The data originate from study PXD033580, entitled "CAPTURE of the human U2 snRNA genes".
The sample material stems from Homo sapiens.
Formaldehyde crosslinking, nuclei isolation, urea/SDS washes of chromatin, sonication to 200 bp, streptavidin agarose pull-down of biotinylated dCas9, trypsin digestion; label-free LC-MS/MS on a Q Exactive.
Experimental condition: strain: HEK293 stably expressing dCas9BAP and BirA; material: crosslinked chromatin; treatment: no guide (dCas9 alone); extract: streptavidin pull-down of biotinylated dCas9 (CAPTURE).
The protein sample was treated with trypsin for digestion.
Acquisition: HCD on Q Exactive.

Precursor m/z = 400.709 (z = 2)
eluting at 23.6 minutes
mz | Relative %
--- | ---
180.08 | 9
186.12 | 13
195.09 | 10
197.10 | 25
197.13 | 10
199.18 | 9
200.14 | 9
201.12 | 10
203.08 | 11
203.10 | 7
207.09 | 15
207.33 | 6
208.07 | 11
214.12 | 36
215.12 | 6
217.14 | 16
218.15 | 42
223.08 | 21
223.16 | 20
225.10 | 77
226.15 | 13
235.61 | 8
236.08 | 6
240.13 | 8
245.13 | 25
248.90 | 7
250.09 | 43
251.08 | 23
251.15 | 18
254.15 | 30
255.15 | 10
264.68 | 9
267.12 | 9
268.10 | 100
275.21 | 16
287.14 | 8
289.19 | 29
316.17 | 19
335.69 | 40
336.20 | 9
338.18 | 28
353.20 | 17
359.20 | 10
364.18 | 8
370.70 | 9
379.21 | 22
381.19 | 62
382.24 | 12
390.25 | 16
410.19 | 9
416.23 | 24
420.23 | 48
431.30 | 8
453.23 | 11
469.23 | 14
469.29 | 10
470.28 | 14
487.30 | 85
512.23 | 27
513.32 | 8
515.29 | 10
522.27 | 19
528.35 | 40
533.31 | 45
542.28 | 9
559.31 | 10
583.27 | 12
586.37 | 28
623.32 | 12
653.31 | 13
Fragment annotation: y2 218.15 | y3 289.19 | y4 420.23 | y5 533.31 | y6^2+ 335.69 | b2 268.10 | b3 381.19 | b4 512.23 | b5 583.27 | y2-H2O 200.14 | y2-NH3 201.12 | b2-H2O 250.09 | a3 353.20 | int IMA 316.17 | int HIMA 453.23
Peptide candidates: {"[+43.0058]-SHIMAAK": "strong"}
Modifications: carbamylation on the N-terminus
Molecular formula: C33H57N11O10S
Share of listed intensity explained: 36%
Cleavages seen: 5 of 6
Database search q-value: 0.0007
Taxon: Homo sapiens
Neutral mass: 799.403 Da
Order not fixed by the main ion series: A6-K7